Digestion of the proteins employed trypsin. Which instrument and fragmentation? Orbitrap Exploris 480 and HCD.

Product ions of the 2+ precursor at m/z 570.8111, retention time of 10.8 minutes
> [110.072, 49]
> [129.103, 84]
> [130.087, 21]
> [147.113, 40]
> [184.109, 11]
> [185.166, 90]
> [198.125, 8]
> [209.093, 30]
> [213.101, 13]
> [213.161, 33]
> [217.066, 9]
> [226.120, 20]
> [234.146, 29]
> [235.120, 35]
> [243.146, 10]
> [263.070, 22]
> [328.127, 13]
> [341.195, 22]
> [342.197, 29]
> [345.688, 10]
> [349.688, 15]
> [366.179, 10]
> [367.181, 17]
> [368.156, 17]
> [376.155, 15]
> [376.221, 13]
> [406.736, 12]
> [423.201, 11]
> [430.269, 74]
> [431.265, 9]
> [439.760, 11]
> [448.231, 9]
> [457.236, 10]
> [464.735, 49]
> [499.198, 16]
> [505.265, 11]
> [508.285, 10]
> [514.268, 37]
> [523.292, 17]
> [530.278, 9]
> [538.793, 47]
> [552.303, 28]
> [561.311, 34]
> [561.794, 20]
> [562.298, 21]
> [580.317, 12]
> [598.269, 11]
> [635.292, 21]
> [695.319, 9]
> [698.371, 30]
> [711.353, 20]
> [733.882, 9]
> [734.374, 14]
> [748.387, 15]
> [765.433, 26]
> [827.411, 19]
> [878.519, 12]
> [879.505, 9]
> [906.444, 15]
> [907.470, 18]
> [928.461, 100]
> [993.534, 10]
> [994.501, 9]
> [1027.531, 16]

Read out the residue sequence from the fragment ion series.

Charge 2+ and m/z 570.8111 put the neutral mass of the precursor at 1139.608 Da.

y ladder, starting at 19.018 for water plus a proton, read from the C-terminus:
y1 147.113: +128.095 = K
y2 234.146: +87.033 = S
y4 430.269: +196.123 = maybe P + V; order not shown
y5 561.311: +131.042 = M
y6 698.371: +137.060 = H
y7 827.411: +129.040 = E
y8 928.461: +101.050 = T
y9 1027.531: +99.070 = V
Beyond the last y ion, up to the whole peptide (MH+): 113.08 = L/I

Start at 1.007 (a proton) and follow the b series from the N-terminus:
b2 213.161: +212.154 = maybe L/I + V; order not shown
b? 580.317: +367.156 = an unresolved gap
b? 711.353: +131.036 = M
b? 907.470: +196.117 = maybe P + V; order not shown
b? 994.501: +87.031 = S
Delta (MH+ - H2O - last b): 128.10 = K

Result: LVTEHM[gap 196.117]SK, incomplete where a mass is shown. Leu and Ile weigh the same, so both are written L.

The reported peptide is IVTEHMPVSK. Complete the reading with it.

- PV: calculated 196.121, observed 196.117
Whole peptide: calculated 1139.601 Da, measured 1139.608.

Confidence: almost certain
Annotation: 110.072 -> immonium H | 129.103 -> y1-H2O | 130.087 -> y1-NH3 | 147.113 -> y1 | 185.166 -> a2 | 213.161 -> b2 | 234.146 -> y2 | 349.688 -> y6^2+ | 368.156 -> TEH internal | 430.269 -> y4 | 464.735 -> y8^2+ | 499.198 -> TEHM internal | 505.265 -> y9-H2O^2+ | 514.268 -> y9^2+ | 561.311 -> y5 | 562.298 -> p-NH3^2+ | 580.317 -> b5 | 698.371 -> y6 | 711.353 -> b6 | 827.411 -> y7 | 907.470 -> b8 | 928.461 -> y8 | 994.501 -> b9 | 1027.531 -> y9